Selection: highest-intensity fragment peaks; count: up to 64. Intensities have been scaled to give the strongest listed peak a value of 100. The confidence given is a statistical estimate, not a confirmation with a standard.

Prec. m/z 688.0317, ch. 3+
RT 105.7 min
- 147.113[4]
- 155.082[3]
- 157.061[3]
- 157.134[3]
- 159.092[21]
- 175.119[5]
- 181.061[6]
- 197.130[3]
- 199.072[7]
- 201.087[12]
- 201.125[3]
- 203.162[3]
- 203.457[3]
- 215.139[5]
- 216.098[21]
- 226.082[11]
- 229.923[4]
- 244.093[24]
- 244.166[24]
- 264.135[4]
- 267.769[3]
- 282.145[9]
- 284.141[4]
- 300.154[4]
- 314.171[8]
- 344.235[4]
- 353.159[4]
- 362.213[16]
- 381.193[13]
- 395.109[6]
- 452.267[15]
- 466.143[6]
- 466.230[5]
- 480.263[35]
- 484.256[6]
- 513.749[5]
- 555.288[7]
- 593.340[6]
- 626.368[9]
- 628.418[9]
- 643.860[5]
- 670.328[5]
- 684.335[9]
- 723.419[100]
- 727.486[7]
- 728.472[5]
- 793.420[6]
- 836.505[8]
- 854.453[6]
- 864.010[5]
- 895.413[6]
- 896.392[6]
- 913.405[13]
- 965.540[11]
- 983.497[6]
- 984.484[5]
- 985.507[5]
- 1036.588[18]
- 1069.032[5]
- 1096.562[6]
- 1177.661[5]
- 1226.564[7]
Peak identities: 147.113 y1 | 159.092 imm. W | 197.130 int VP | 201.087 int AE | 216.098 a2 | 226.082 b2-H2O | 244.093 b2 | 244.166 y2 | 282.145 int PTT-H2O | 284.141 int PW | 300.154 int PTT | 314.171 int LAE | 362.213 y6 2+ | 381.193 int PPW | 480.263 int PPWV | 484.256 int PSWL | 626.368 y5 | 684.335 int PSWLAE | 723.419 y6 | 836.505 y7 | 896.392 b8-NH3 | 913.405 b8 | 965.540 y8 | 1036.588 y9 | 1226.564 b11
Hits: {"NEPTTPSWLAEIPPWVPK": 0.99}
Chemical formula: C98H144N22O27; Precursor error: +7.8 ppm; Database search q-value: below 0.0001; Precursor neutral mass: 2061.073 Da

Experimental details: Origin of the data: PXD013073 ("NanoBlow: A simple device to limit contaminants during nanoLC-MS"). The sample under study is from Mus musculus. Conditions of this sample: material: brain tryptic digest; dose: 100 ng peptide injected. The sample was digested using trypsin. Setup: Q Exactive, HCD.